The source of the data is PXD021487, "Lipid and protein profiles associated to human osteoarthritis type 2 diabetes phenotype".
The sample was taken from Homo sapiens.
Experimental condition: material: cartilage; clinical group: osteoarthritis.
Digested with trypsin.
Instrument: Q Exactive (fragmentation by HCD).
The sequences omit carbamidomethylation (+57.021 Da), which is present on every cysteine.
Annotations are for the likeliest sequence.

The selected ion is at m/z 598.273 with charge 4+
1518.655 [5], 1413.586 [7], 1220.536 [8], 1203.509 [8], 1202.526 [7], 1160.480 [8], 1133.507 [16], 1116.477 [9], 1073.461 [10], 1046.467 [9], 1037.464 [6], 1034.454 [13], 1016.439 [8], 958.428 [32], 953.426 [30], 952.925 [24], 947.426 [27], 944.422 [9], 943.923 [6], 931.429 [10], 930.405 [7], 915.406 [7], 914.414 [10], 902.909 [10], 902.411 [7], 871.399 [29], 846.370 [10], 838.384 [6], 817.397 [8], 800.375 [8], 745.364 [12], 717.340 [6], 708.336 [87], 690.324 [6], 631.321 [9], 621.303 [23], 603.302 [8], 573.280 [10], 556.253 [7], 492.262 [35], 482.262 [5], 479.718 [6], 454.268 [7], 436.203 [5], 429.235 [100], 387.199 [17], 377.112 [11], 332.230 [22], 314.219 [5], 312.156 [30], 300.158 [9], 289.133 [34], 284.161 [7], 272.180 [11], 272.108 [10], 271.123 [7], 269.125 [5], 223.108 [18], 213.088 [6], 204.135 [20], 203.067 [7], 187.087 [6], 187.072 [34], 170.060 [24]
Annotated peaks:
y2 +GK 204.14
y3 +K 332.23
y4 +C 492.26
y5 +E 621.30
y6 +S 708.34
y7 +Y 871.40
y7^2 436.20
y8 +S 958.43
y8^2 479.72
y9 +D 1073.46
y10 +S 1160.48
y13 +PFN 1518.66
y15^2 +ER 902.41
y16^2 +T 952.93
b2 +DA 187.07
b3 +I 300.16
y3-18 314.22
y6-18 690.32
y16-18^2 943.92
y16-17^2 944.42
y17-17^2 1037.46
int SD 203.07
int CK 289.13
int SEC 377.11
int TER 387.20
int WTER 573.28
y15^2 M+1 902.91
y16^2 M+1 953.43
Proposed sequence: DAIWTERPFNSDSYSECKGK
Confidence: 0.99
Monoisotopic mass: 2389.0645 Da
Intensity explained: 53%
Bond coverage: 14 of 19
Protein's organism: Homo sapiens
Neutral mass: 2389.063 Da